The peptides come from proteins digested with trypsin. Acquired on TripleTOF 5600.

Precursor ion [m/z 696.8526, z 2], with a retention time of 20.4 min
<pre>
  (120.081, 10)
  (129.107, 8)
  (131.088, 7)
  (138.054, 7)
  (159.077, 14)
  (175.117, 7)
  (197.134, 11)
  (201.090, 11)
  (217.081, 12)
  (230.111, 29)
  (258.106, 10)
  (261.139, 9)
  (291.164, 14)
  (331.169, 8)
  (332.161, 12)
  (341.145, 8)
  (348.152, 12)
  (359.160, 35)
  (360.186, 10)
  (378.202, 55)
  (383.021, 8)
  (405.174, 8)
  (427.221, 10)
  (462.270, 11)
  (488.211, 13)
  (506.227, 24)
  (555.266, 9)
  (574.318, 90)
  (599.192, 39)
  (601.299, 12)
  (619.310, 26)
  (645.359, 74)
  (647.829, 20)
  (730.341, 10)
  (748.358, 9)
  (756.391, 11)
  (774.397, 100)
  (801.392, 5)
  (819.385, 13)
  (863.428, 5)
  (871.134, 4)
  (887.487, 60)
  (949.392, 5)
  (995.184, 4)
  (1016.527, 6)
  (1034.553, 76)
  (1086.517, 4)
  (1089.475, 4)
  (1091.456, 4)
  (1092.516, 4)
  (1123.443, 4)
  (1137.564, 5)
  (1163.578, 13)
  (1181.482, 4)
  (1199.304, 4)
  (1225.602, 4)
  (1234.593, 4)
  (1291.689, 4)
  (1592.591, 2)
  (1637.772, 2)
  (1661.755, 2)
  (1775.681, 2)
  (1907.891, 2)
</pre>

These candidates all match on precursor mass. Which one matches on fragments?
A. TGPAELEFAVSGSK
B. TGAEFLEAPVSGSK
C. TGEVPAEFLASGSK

Answer: B, TGAEFLEAPVSGSK.

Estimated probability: 0.99
What each peak is:
m/z 291.164: y3
m/z 378.202: y4
m/z 574.318: y6
m/z 645.359: y7
m/z 774.397: y8
m/z 887.487: y9
m/z 1034.553: y10
m/z 1163.578: y11
m/z 159.077: b2
m/z 230.111: b3
m/z 359.160: b4
m/z 506.227: b5
m/z 619.310: b6
m/z 748.358: b7
m/z 819.385: b8
m/z 360.186: y4-18
m/z 756.391: y8-18
m/z 1016.527: y10-18
m/z 341.145: b4-18
m/z 488.211: b5-18
m/z 601.299: b6-18
m/z 730.341: b7-18
m/z 801.392: b8-18
m/z 120.081: imm F